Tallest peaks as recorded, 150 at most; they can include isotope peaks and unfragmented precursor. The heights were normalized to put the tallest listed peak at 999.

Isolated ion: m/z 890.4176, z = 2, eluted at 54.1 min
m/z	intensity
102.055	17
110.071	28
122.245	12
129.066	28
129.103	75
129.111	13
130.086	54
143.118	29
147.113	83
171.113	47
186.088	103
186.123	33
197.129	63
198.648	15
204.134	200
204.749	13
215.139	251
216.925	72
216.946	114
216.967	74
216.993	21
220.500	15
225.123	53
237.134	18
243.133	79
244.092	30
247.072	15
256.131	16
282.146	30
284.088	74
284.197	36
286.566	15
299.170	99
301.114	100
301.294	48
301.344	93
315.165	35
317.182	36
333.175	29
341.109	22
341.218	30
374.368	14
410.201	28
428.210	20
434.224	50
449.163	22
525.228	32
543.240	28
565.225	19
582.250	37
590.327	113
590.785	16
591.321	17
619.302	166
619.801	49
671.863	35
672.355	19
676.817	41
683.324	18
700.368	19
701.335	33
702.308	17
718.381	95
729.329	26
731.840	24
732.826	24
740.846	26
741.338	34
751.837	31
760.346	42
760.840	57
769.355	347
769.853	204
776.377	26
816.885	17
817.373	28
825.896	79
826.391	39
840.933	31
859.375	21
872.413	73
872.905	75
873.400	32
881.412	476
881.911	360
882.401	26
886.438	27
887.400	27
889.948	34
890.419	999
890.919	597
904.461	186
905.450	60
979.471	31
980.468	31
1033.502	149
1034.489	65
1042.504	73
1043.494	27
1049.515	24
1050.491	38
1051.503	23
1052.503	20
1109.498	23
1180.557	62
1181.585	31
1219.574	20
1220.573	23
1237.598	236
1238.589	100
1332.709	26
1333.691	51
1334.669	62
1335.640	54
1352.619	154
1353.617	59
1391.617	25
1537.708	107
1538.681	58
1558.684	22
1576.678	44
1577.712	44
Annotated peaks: 147.113 [y1 +K], 204.134 [y2 +G], 333.175 [y3 +E], 434.224 [y4 +T], 590.327 [y5 +R], 718.381 [y6 +Q], 904.461 [y7 +W], 1033.502 [y8 +E], 1180.557 [y9 +F], 590.785 [y9++], 1237.598 [y10 +G], 619.302 [y10++], 1352.619 [y11 +D], 676.817 [y11++], 740.846 [y12++ +Q], 1537.708 [y13 +G], 769.355 [y13++], 825.896 [y14++ +I], 243.133 [b2 +EI], 428.210 [b4 +GQ], 543.240 [b5 +D], 1576.678 [b13], 817.373 [b14++ +G], 129.103 [y1-H2O], 130.086 [y1-NH3], 186.123 [y2-H2O], 315.165 [y3-H2O], 700.368 [y6-H2O], 886.438 [y7-H2O], 1219.574 [y10-H2O], 1220.573 [y10-NH3], 731.840 [y12-H2O++], 760.346 [y13-H2O++], 760.840 [y13-NH3++], 816.885 [y14-H2O++], 225.123 [b2-H2O], 282.146 [b3-H2O], 410.201 [b4-H2O], 525.228 [b5-H2O], 582.250 [b6-H2O], 729.329 [b7-H2O], 1558.684 [b13-H2O], 102.055 [a1], 215.139 [a2], 881.412 [precursor-H2O++], 890.419 [precursor++], 143.118 [internal IG-CO], 171.113 [internal IG], 186.088 [internal GQ], 244.092 [internal QD], 299.170 [internal IGQ], 301.114 [internal GQD], 449.163 [internal DGFE], 619.801 [y10++ 13C], 769.853 [y13++ 13C], 826.391 [y14++ 13C], 881.911 [precursor-H2O++ 13C], 890.919 [precursor++ 13C], 1353.617 [y11 13C]
Assignment: EIGQDGFEWQRTEGK
Match confidence: confident
Other contenders: -
Mods: none
Calculated monoisotopic mass: 1778.8224 Da
Matched intensity: 73%
Backbone bonds with an ion: 14 of 14
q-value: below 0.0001

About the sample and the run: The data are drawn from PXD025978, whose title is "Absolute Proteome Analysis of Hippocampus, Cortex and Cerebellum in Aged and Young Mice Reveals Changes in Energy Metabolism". This sample is of Mus musculus origin. Sample details: strain: C57BL/10J; extract: SDS lysate, MED FASP LysC and trypsin digest. Digested with trypsin. Instrument: Q Exactive HF (fragmentation by HCD).